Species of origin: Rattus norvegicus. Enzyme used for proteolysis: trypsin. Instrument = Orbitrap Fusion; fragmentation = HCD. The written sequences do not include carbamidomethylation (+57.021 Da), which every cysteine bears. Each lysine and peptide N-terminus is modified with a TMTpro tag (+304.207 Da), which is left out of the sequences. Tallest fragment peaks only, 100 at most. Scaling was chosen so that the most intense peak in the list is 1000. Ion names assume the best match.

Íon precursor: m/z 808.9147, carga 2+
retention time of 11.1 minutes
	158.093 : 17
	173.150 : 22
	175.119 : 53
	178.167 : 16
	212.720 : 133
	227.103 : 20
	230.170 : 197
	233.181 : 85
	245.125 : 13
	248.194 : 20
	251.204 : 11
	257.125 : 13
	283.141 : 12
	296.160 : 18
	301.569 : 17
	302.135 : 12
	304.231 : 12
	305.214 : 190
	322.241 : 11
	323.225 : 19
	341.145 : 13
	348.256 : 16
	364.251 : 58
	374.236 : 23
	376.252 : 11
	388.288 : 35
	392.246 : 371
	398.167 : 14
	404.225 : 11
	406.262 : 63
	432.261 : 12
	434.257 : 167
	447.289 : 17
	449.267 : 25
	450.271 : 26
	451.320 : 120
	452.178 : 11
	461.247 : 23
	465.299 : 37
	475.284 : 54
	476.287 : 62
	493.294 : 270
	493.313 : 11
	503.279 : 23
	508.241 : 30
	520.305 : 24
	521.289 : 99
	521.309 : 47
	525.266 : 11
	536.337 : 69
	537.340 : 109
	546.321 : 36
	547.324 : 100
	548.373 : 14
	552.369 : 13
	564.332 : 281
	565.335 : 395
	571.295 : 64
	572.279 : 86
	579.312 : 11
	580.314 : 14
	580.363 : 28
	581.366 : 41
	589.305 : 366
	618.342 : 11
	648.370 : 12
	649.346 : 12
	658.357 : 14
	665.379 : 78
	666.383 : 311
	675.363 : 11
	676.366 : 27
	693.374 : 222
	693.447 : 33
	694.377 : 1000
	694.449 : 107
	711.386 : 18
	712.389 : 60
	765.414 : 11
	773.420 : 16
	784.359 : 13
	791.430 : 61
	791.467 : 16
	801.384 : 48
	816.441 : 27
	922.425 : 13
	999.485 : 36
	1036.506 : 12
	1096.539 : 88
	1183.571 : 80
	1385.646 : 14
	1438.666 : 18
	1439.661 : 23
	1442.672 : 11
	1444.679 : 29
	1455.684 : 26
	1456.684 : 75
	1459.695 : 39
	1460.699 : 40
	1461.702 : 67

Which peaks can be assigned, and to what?
175.119 -> y1; 404.225 -> y4; 461.247 -> y5; 589.305 -> y6; 801.384 -> y8; 999.485 -> y10; 1096.539 -> y11; 1183.571 -> y12; 434.257 -> b1; 521.289 -> b2; 618.342 -> b3; 816.441 -> b5; 158.093 -> y1-NH3; 245.125 -> y2-NH3; 571.295 -> y6-H2O; 572.279 -> y6-NH3; 784.359 -> y8-NH3; 503.279 -> b2-H2O; 406.262 -> a1; 493.294 -> a2; 257.125 -> int. QGA; 296.160 -> int. PPT; 341.145 -> int. PDQ; 398.167 -> int. PDQG; 508.241 -> int. PPTPD; 305.214 -> cleaved tag

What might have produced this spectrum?
ESPPTPDQGAASR
Est. probability: 0.99

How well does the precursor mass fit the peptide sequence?
The deviation from the calculated m/z of 808.9136 is +1.4 ppm.